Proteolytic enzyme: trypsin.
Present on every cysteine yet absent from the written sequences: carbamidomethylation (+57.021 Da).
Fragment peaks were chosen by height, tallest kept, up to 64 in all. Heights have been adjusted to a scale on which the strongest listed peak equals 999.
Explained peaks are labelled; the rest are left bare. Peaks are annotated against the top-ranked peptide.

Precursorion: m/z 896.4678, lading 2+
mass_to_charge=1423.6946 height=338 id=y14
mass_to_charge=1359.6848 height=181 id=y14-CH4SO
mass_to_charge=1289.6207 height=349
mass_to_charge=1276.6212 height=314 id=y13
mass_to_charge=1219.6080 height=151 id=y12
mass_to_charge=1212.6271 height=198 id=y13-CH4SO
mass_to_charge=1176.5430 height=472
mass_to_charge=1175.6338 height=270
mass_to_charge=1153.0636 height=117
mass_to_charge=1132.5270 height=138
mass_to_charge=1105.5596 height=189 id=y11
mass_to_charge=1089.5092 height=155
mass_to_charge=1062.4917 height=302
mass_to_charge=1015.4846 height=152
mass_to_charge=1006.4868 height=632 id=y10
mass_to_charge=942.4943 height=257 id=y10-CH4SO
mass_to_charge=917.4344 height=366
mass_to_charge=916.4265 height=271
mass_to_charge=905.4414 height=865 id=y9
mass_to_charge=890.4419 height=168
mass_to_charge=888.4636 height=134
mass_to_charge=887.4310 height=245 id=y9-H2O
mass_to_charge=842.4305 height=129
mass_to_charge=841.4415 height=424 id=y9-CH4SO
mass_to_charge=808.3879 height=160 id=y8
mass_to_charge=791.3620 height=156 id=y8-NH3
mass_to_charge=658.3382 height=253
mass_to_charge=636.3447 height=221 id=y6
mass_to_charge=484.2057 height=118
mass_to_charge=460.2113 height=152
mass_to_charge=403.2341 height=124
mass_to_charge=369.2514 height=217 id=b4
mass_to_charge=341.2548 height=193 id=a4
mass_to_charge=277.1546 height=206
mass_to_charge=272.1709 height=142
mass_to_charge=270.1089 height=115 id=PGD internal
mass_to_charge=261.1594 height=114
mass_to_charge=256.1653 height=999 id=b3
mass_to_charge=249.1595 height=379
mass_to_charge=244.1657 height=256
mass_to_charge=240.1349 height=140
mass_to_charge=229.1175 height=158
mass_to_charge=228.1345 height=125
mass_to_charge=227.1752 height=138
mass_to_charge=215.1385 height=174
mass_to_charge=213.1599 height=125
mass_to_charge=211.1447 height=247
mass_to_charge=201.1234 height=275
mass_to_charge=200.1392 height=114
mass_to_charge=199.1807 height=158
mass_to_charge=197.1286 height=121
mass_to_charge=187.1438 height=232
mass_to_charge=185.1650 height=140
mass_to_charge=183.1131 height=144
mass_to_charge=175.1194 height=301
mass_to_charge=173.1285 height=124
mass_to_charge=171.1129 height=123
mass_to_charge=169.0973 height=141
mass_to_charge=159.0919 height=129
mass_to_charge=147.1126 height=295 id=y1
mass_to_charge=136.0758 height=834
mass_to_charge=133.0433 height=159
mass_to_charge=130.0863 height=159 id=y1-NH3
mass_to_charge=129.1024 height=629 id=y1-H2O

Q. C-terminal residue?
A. K (lysine).

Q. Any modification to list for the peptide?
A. Modified: yes (oxidation on M17).

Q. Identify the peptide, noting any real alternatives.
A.
* AALIFGNVTPGDAGTLM(ox)K	99%

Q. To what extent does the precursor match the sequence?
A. By calculation the m/z is 896.4691, which means an error of -1.5 ppm.

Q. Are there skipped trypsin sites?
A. No, none.

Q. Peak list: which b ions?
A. b3 and b4.